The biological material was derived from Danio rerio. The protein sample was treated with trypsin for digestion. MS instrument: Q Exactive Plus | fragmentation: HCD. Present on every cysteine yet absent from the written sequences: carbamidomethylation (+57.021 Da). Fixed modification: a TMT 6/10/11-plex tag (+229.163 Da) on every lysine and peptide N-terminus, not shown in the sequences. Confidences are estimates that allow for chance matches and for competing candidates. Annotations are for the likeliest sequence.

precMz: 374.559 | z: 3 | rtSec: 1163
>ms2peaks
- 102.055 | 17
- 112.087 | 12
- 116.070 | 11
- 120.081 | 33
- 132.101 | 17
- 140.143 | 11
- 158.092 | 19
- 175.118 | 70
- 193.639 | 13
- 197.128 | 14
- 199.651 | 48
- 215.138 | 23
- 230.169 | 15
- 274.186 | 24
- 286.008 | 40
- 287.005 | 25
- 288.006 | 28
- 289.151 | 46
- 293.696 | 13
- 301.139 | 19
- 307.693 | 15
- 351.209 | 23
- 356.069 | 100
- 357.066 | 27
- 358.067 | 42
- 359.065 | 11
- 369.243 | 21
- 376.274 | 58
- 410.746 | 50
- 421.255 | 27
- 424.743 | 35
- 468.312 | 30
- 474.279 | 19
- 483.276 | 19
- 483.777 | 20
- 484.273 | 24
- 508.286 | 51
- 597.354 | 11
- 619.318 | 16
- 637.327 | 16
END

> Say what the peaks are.
175.12 = y1 +R; 274.19 = y2 +V; 421.26 = y3 +F; 508.29 = y4 +S; 637.33 = y5 +E; 193.64 = b1^2+ +R; 307.69 = b3^2+ +VE; 351.21 = b4^2+ +S; 424.74 = b5^2+ +F; 474.28 = b6^2+ +V; 158.09 = y1-17; 619.32 = y5-18; 468.31 = b2-17; 597.35 = b3-17; 102.06 = immonium E; 112.09 = immonium R-17; 120.08 = immonium F; 230.17 = tag ion

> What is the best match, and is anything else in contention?
RVESFVR - 99%

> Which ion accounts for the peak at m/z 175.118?
The signal at m/z 175.118 is annotated y1: the last residue (R), charge 1+.

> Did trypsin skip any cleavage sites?
1 missed, following R1.

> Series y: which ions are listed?
y1, y2, y3, y4 and y5.